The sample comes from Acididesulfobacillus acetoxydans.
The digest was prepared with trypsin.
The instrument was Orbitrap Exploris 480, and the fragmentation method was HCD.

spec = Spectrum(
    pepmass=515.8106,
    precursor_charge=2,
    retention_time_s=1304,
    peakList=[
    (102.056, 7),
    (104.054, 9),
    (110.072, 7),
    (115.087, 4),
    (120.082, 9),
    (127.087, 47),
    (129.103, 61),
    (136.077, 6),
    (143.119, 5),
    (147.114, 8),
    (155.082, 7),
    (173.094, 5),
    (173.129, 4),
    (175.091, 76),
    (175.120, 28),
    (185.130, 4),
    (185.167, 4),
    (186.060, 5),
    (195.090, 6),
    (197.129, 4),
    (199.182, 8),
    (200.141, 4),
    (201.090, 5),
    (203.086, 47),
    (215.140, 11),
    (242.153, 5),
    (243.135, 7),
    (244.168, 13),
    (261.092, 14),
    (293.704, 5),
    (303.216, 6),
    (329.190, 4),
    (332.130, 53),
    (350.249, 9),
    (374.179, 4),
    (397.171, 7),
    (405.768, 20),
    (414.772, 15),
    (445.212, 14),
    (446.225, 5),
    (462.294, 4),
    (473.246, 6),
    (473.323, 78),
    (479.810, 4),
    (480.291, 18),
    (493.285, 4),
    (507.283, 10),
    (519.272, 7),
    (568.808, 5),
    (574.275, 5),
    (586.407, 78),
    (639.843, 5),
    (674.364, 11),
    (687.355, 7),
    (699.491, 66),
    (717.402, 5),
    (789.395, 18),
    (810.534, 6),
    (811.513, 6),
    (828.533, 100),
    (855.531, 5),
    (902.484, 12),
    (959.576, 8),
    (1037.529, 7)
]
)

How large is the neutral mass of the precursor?
1029.607 Da = 2 × (m/z − 1.00728).

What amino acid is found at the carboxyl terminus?
Arginine, R.

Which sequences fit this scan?
AMELLGLKR
P(correct): 0.99

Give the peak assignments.
m/z 102.06: imm. E
m/z 104.05: imm. M
m/z 175.09: a(2)
m/z 175.12: y(1)
m/z 203.09: b(2)
m/z 215.14: internal EL-CO
m/z 243.14: internal EL
m/z 261.09: internal ME
m/z 293.70: y(5)²⁺
m/z 303.22: y(2)
m/z 332.13: b(3)
m/z 350.25: y(6)²⁺
m/z 374.18: internal MEL
m/z 405.77: y(7)-H2O²⁺
m/z 414.77: y(7)²⁺
m/z 445.21: b(4)
m/z 473.32: y(4)
m/z 480.29: y(8)²⁺
m/z 586.41: y(5)
m/z 699.49: y(6)
m/z 811.51: y(7)-NH3
m/z 828.53: y(7)
m/z 959.58: y(8)